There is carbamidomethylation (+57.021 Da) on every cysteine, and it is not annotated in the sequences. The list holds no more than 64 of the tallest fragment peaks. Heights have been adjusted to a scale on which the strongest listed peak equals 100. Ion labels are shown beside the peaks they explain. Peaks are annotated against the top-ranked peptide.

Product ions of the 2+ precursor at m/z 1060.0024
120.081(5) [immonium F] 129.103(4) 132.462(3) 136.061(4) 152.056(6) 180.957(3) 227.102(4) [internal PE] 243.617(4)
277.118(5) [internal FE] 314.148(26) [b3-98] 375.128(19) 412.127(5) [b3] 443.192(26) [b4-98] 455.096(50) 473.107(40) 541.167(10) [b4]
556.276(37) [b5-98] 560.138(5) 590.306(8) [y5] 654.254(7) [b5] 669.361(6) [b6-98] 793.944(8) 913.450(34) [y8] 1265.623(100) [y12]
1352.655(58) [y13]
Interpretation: S[Phospho]PFEIISPPASPPEMVGQR [fairly high, 90%]
Mods: phosphorylation on S1; Calculated mass: 2117.9857 Da; Precursor mass error: +2.1 ppm; Share of listed intensity explained: 69%; Backbone bonds with an ion: 7 of 18; Protein: Microtubule-associated protein 1A (MAP1A, P78559); Residues: 1791-1809; Measured neutral mass: 2117.990 Da; Residues whose order the peaks leave open: S1-F3, P8-S11, P12-E14, M15-R19

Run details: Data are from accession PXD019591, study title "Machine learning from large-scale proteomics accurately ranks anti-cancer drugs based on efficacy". The sample was taken from Homo sapiens. Sample details: material: cancer cell line. Proteins were cut into peptides with trypsin. The instrument in this experiment was Q Exactive Plus.